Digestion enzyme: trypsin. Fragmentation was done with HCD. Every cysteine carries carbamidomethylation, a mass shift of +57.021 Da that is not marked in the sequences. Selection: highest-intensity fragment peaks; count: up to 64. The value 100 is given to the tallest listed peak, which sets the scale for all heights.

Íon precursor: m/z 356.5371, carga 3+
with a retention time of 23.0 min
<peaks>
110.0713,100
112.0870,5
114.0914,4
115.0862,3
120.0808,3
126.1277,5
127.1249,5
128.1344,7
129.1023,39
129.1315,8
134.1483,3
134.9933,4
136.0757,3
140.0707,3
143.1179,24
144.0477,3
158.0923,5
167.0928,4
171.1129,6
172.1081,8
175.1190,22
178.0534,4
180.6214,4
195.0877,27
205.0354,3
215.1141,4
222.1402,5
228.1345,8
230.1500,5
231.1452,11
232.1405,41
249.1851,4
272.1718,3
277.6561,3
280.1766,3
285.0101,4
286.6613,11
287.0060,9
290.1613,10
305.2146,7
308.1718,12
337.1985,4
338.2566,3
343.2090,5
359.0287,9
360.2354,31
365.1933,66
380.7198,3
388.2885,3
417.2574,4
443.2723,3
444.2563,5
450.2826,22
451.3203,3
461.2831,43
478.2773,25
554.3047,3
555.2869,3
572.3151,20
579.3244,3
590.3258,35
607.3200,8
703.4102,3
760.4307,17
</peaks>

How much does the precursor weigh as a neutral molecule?
The value is 1066.589 Da, the product of (m/z − 1.00728) and 3.

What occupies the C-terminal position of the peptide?
R = arginine.

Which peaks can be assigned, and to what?
immonium H	110.0713
immonium R-NH3	112.0870
internal GL-CO	143.1179
y1-NH3	158.0923
a2	167.0928
internal GL	171.1129
y3-NH3²⁺	172.1081
y1	175.1190
y3²⁺	180.6214
b2	195.0877
y2-NH3	215.1141
y4-H2O²⁺	222.1402
internal GLG	228.1345
internal TK	230.1500
y4²⁺	231.1452
y2	232.1405
a3	280.1766
y5-H2O²⁺	286.6613
b3-H2O	290.1613
b3	308.1718
a4	337.1985
y3-NH3	343.2090
y3	360.2354
b4	365.1933
y7²⁺	380.7198
y4-H2O	443.2723
y4-NH3	444.2563
a5	450.2826
y4	461.2831
b5	478.2773
y5-H2O	572.3151
a6	579.3244
y5	590.3258
b6	607.3200
y6	703.4102
y7	760.4307

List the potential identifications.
{"HGLGIETKGR": 0.99}

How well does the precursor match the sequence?
With a calculated m/z of 356.5367, the error comes to +1.1 ppm.

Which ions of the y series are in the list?
y1, y2, y3, y4, y5, y6 and y7.